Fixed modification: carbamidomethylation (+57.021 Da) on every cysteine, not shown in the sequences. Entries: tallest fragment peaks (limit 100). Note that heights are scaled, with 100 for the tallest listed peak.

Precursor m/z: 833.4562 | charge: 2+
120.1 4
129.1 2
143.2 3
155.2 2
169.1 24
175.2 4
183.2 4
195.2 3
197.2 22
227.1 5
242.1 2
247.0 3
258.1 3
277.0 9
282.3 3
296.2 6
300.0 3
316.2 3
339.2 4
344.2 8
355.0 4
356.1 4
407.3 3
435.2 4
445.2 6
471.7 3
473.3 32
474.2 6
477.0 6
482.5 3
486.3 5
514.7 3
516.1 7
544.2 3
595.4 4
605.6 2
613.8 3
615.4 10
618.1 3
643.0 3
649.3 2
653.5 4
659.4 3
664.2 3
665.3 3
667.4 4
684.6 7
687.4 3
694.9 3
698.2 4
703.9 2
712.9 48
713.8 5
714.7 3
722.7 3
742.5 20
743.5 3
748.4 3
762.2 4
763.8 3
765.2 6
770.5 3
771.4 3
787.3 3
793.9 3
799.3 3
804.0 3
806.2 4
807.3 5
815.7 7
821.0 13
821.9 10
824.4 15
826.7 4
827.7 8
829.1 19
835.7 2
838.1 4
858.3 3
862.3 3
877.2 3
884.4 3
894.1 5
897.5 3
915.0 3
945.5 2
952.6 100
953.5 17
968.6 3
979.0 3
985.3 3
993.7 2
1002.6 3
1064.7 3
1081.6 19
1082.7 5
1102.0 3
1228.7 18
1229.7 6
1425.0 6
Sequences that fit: {"AAVPVFEPLPEPLMR": "99%"}
Mods: none; Error: +1.1 ppm; Explained intensity: 38%; Bond coverage: 8 of 14; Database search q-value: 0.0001
Explained peaks:
F immonium	120.1
b2	143.2
y1	175.2
b3	242.1
b4	339.2
y12^2	712.9
y6	742.5
y6 M+1	743.5
precursor-H2O^2	824.4
y8	952.6
y8 M+1	953.5
y9	1081.6
y9 M+1	1082.7
y10	1228.7

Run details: The origin of the sample is Methylorubrum extorquens PA1. Recorded for this sample: strain: PA1; material: bacterial cells; setting: in planta (Arabidopsis thaliana phyllosphere). Digestion of the proteins employed trypsin. Fragmentation: HCD; instrument: Orbitrap Fusion. Fragment masses are of low resolution, good to about 0.5 m/z.